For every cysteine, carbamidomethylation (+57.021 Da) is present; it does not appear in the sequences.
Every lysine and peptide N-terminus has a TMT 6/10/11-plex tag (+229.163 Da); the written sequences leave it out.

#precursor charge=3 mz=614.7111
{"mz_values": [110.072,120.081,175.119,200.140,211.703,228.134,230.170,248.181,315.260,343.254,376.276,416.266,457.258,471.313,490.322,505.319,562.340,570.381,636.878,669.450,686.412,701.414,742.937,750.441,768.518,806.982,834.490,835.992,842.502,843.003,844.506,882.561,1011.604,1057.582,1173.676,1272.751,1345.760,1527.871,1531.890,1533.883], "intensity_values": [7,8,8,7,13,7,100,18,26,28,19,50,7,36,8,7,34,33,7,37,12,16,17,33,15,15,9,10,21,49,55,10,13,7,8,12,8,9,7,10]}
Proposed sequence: IQVVVNELRGEK (prob. 99%)
PTMs: only the fixed ones
Monoisotopic mass: 1841.1140 Da
Precursor mass error: -1.4 ppm
Explained intensity: 65%
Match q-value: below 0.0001
Assigned peaks:
m/z 376.276: y1
m/z 505.319: y2
m/z 562.340: y3
m/z 416.266: y5^2+
m/z 1173.676: y8
m/z 1272.751: y9
m/z 636.878: y9^2+
m/z 686.412: y10^2+
m/z 750.441: y11^2+
m/z 343.254: b1
m/z 471.313: b2
m/z 570.381: b3
m/z 669.450: b4
m/z 768.518: b5
m/z 882.561: b6
m/z 1011.604: b7
m/z 701.414: y4-NH3
m/z 1057.582: y7-NH3
m/z 315.260: a1
m/z 200.140: internal QV-CO
m/z 228.134: internal QV
m/z 230.170: cleaved tag

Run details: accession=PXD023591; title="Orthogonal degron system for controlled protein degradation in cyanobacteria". The biological source of the sample is Synechococcus elongatus PCC 7942 = FACHB-805. The protease here was trypsin.